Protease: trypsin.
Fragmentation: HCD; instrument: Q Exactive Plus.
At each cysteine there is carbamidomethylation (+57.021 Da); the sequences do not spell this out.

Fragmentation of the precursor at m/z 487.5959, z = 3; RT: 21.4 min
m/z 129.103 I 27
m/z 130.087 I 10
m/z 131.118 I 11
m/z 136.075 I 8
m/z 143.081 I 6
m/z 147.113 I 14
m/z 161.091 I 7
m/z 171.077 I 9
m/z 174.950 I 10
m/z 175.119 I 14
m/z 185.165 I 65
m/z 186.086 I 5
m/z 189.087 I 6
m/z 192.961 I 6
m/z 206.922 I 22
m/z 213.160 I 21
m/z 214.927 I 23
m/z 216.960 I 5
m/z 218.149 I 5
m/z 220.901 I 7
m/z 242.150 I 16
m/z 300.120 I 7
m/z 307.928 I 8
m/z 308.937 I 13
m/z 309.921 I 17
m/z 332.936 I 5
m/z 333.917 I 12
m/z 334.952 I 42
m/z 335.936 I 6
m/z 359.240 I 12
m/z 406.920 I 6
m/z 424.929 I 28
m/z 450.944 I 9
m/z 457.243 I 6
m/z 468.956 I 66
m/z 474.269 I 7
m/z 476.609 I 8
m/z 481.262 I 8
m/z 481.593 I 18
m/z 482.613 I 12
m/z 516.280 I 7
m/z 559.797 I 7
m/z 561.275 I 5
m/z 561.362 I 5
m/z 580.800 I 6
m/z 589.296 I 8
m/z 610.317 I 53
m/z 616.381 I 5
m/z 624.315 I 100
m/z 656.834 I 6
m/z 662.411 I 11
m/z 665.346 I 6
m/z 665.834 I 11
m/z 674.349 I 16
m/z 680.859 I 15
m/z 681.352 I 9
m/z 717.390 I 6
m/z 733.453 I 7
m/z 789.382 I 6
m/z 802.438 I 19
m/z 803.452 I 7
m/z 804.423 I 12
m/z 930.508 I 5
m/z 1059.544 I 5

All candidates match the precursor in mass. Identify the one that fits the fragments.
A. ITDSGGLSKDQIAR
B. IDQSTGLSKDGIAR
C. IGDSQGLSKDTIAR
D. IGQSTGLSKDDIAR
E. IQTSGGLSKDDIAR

Option E, IQTSGGLSKDDIAR. b and y ions that find a matching peak: 3 for A, 3 for B, 3 for C, 7 for D and 11 for E.

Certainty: secure
Fragment ions:
- y1+, 175.119
- b2+, 242.150
- y3+, 359.240
- y4-NH3+, 457.243
- y4+, 474.269
- prec-H2O+++, 481.593
- y10++, 516.280
- y11++, 559.797
- y5+, 589.296
- y12++, 610.317
- y13-H2O++, 665.346
- y13-NH3++, 665.834
- y13++, 674.349
- y6+, 717.390
- y7+, 804.423